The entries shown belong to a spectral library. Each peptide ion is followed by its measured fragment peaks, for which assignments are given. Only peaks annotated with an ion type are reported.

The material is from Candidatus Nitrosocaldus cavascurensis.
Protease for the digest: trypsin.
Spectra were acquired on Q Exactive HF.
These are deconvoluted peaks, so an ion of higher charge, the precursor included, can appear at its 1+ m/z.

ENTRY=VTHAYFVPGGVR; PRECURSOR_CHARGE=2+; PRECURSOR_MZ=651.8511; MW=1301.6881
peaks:
110.072 <0.41> [immonium H]
173.129 <0.04> [a(2)]
175.119 <0.06> [y(1)]
181.108 <0.08> [int(HA-CO)]
201.123 <0.02> [b(2)]
209.103 <0.30> [int(HA)]
211.119 <0.01> [int(TH-CO)]
239.114 <0.10> [int(TH)]
310.150 <0.07> [int(THA)]
311.171 <0.02> [int(VPGG)]
320.171 <0.17> [b(3)-H2O]
338.182 <0.33> [b(3)]
372.166 <0.05> [int(HAY)]
381.224 <0.06> [a(4)]
382.176 <0.02> [int(AYF)]
388.230 <0.02> [y(4)]
391.209 <0.02> [b(4)-H2O]
409.219 <0.21> [b(4)]
468.256 <0.11> [y(5)-NH3]
473.215 <0.02> [int(THAY)]
485.283 <0.34> [y(5)]
519.236 <0.03> [int(HAYF)]
544.286 <0.04> [a(5)]
554.271 <0.01> [b(5)-H2O]
572.282 <0.08> [b(5)]
584.351 <0.20> [y(6)]
691.355 <0.01> [a(6)]
701.344 <0.02> [b(6)-H2O]
719.351 <0.07> [b(6)]
731.420 <0.48> [y(7)]
790.421 <0.02> [a(7)]
818.421 <0.04> [b(7)]
894.483 <1.00> [y(8)]
965.520 <0.96> [y(9)]
1102.579 <0.64> [y(10)]
1185.616 <0.02> [y(11)-H2O]
1203.626 <0.11> [y(11)]
1302.695 <0.15> [prec]
//
Assignment confidence: secure

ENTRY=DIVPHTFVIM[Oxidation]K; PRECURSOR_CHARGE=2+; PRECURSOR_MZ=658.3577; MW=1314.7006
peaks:
110.072 <0.06> [immonium H]
129.102 <0.13> [y(1)-H2O]
130.086 <0.04> [y(1)-NH3]
147.113 <0.11> [y(1)]
201.123 <0.54> [a(2)]
207.123 <0.06> [int(PH-CO)]
229.118 <0.78> [b(2)]
230.150 <0.05> [y(2)-CH4SO]
235.119 <0.30> [int(PH)]
294.148 <0.15> [y(2)]
328.186 <0.06> [b(3)]
336.166 <0.04> [int(PHT)]
407.231 <0.05> [y(3)]
483.235 <0.03> [int(PHTF)]
506.300 <0.03> [y(4)]
582.302 <0.17> [int(PHTFV)]
589.370 <0.03> [y(5)-CH4SO]
626.359 <0.02> [prec-CH4SO(2+)]
653.367 <0.06> [y(5)]
663.343 <0.02> [b(6)]
690.418 <0.11> [y(6)-CH4SO]
695.386 <0.13> [int(PHTFVI)]
736.404 <0.03> [y(6)-H2O]
754.415 <0.21> [y(6)]
827.474 <0.11> [y(7)-CH4SO]
873.464 <0.12> [y(7)-H2O]
891.476 <0.30> [y(7)]
909.484 <0.08> [b(8)]
924.529 <0.67> [y(8)-CH4SO]
970.515 <0.34> [y(8)-H2O]
988.528 <1.00> [y(8)]
1022.564 <0.03> [b(9)]
1087.595 <0.07> [y(9)]
//
Assignment confidence: secure

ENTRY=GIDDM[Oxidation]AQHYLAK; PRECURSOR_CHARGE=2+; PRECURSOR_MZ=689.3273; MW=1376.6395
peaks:
129.102 <0.26> [y(1)-H2O]
130.086 <0.16> [y(1)-NH3]
136.076 <0.04> [immonium Y]
143.118 <1.00> [a(2)]
147.113 <0.34> [y(1)]
171.113 <0.31> [b(2)]
200.139 <0.06> [y(2)-H2O]
203.066 <0.09> [int(DD-CO)]
218.150 <0.41> [y(2)]
231.061 <0.04> [int(DD)]
286.139 <0.09> [b(3)]
301.129 <0.04> [int(HY)]
331.234 <0.19> [y(3)]
378.096 <0.06> [int(DDM[Oxidation])]
401.166 <0.06> [b(4)]
429.188 <0.04> [int(QHY)]
494.298 <0.23> [y(4)]
500.224 <0.03> [int(AQHY)]
631.355 <0.30> [y(5)]
742.387 <0.04> [y(6)-NH3]
759.414 <0.11> [y(6)]
820.355 <0.05> [b(8)-CH4SO]
830.453 <0.21> [y(7)]
884.354 <0.07> [b(8)]
913.489 <0.13> [y(8)-CH4SO]
977.487 <0.17> [y(8)]
983.423 <0.07> [b(9)-CH4SO]
1028.516 <0.19> [y(9)-CH4SO]
1047.419 <0.09> [b(9)]
1092.514 <0.21> [y(9)]
1096.503 <0.05> [b(10)-CH4SO]
1143.543 <0.53> [y(10)-CH4SO]
1160.506 <0.09> [b(10)]
1167.546 <0.08> [b(11)-CH4SO]
1207.541 <0.49> [y(10)]
1231.536 <0.06> [b(11)]
1320.627 <0.04> [y(11)]
1377.646 <0.32> [prec]
//
Assignment confidence: secure

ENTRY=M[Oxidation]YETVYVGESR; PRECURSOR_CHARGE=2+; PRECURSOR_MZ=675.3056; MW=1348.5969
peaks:
136.076 <0.08> [immonium Y]
175.119 <0.10> [y(1)]
245.124 <0.03> [y(2)-NH3]
247.108 <0.15> [b(2)-CH4SO]
262.151 <0.23> [y(2)]
283.111 <0.77> [a(2)]
311.106 <0.55> [b(2)]
330.165 <0.05> [int(ETV)]
376.151 <0.20> [b(3)-CH4SO]
391.191 <0.03> [y(3)]
422.137 <0.05> [b(3)-H2O]
431.188 <0.03> [y(4)-NH3]
440.149 <0.39> [b(3)]
448.215 <0.40> [y(4)]
477.196 <0.04> [b(4)-CH4SO]
511.249 <0.03> [y(9)-H2O(2+)]
523.187 <0.20> [b(4)-H2O]
541.195 <0.09> [b(4)]
547.284 <0.27> [y(5)]
622.251 <0.07> [b(5)-H2O]
666.792 <0.03> [prec-NH3(2+)]
693.318 <0.03> [y(6)-NH3]
710.347 <1.00> [y(6)]
809.416 <0.41> [y(7)]
910.462 <1.00> [y(8)]
1021.494 <0.18> [y(9)-H2O]
1039.506 <0.75> [y(9)]
1202.565 <0.15> [y(10)]
//
Assignment confidence: secure

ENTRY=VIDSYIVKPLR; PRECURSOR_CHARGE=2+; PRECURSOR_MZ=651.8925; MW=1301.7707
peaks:
136.076 <0.06> [immonium Y]
175.119 <0.13> [y(1)]
185.165 <0.59> [a(2)]
201.123 <0.05> [int(ID-CO)]
213.160 <0.18> [b(2)]
229.118 <0.04> [int(ID)]
251.102 <0.02> [int(SY)]
316.150 <0.02> [int(IDS)]
328.186 <0.11> [b(3)]
348.119 <0.05> [int(DSY-H2O)]
366.130 <0.06> [int(DSY)]
385.255 <0.24> [y(3)]
397.208 <0.06> [b(4)-H2O]
415.218 <0.07> [b(4)]
479.213 <0.08> [int(IDSY)]
513.351 <0.25> [y(4)]
550.287 <0.04> [a(5)]
560.272 <0.07> [b(5)-H2O]
578.282 <0.08> [b(5)]
612.419 <0.44> [y(5)]
725.503 <0.46> [y(6)]
888.566 <0.26> [y(7)]
975.597 <0.39> [y(8)]
1072.615 <0.03> [y(9)-H2O]
1073.606 <0.03> [y(9)-NH3]
1090.625 <1.00> [y(9)]
1203.710 <0.20> [y(10)]
1302.780 <0.37> [prec]
//
Assignment confidence: secure